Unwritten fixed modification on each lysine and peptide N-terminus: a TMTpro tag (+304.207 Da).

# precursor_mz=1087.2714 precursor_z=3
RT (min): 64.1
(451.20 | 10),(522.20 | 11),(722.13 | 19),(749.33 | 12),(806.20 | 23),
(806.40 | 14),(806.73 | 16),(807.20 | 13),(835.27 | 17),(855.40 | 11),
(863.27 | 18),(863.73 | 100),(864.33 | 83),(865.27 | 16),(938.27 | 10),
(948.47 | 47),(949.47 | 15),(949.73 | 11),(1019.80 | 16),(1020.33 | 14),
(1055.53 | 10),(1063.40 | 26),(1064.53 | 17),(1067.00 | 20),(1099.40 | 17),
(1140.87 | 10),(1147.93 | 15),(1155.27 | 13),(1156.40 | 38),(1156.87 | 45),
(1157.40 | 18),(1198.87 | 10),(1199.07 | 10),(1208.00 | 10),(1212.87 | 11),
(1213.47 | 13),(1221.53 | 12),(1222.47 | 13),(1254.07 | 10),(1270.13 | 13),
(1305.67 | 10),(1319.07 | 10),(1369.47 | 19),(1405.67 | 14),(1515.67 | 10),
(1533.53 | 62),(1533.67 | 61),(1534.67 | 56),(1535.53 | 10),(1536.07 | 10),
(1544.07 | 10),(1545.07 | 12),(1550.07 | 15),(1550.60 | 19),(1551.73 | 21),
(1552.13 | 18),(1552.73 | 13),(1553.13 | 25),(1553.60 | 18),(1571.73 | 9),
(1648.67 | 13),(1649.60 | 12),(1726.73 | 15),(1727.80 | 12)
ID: NGFIQSLKDDPSQSAN(+0.98)LLAEAK
Confidence in the match: 0.95
Competing matches: none in contention
Mods: deamidation on N16
Error: +0.2 ppm
Share of listed intensity explained: 50%
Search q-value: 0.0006
Protein match: Immunoglobulin G-binding protein A (spa, P38507)
Taxon: Staphylococcus aureus
Observed mass: 3258.792 Da
Stretches of unproven order: N1-F3, I4-Q5, L7-D9, P11-Q13, S14-A15, A19-E20
Interpreted peaks:
451.20: y1
522.20: y2
722.13: y4
835.27: y5
948.47: y6
1221.53: y9
1533.53: y12
1648.67: y13
1155.27: y16(2+)
1199.07: y17(2+)
1319.07: y19(2+)
864.33: b5
806.20: b9(2+)
1726.73: b10
863.73: b10(2+)
1019.80: b13(2+)
1099.40: b15(2+)
1156.87: b16(2+)
1213.47: b17(2+)
1369.47: b20(2+)
1063.40: y7 or b14(2+)
865.27: b5 13C
949.47: y6 13C
1649.60: y13 13C
1727.80: b10 13C

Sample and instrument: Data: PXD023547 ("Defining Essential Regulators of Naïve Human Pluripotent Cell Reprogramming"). The sample was obtained from Homo sapiens. Recorded for this sample: material: pluripotent stem cell chromatin; extract: anti-PCGF3+5 chromatin immunoprecipitation (RIME). The peptides result from digestion with trypsin. Precursors were fragmented using CID; instrument: Orbitrap Fusion Lumos. Expect fragment mass errors of up to 0.5 m/z.